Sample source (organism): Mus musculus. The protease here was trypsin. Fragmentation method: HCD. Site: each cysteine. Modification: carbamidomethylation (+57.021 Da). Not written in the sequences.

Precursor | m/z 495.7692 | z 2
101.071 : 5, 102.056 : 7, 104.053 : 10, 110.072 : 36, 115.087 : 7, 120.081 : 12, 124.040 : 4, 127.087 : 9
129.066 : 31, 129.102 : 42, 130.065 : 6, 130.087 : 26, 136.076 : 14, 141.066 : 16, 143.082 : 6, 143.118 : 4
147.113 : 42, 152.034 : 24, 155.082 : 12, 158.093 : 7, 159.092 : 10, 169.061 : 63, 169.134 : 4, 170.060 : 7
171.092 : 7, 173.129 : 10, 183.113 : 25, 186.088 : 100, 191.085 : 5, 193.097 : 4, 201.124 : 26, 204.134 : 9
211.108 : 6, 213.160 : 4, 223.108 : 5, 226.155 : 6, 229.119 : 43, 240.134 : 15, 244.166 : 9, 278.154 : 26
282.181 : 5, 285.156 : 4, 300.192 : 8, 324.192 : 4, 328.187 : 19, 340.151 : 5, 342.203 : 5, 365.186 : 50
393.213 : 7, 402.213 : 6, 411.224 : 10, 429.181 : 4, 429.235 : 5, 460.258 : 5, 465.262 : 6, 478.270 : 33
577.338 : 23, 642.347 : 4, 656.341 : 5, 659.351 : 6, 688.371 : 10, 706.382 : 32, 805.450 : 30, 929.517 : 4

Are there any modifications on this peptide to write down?
Modifications to report: none.

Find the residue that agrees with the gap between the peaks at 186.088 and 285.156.
Measured gap 99.068 versus residue mass 99.068: a match to valine (V).

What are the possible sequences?
GQVEVLSMK
P(correct): 0.99

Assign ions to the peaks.
147.113 [y1] | 278.154 [y2] | 365.186 [y3] | 478.270 [y4] | 577.338 [y5] | 706.382 [y6] | 805.450 [y7] | 186.088 [b2] | 285.156 [b3] | 129.102 [y1-H2O] | 130.087 [y1-NH3] | 460.258 [y4-H2O] | 688.371 [y6-H2O] | 169.061 [b2-NH3] | 158.093 [a2] | 173.129 [int. LS-CO] | 183.113 [int. LS-H2O] | 201.124 [int. LS] | 211.108 [int. VE-H2O] | 213.160 [int. VL] | 229.119 [int. VE] | 282.181 [int. VLS-H2O] | 300.192 [int. VLS] | 324.192 [int. EVL-H2O] | 328.187 [int. VEV] | 342.203 [int. EVL] | 429.235 [int. EVLS] | 101.071 [immonium Q] | 102.056 [immonium E] | 104.053 [immonium M]

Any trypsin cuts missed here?
The peptide contains none.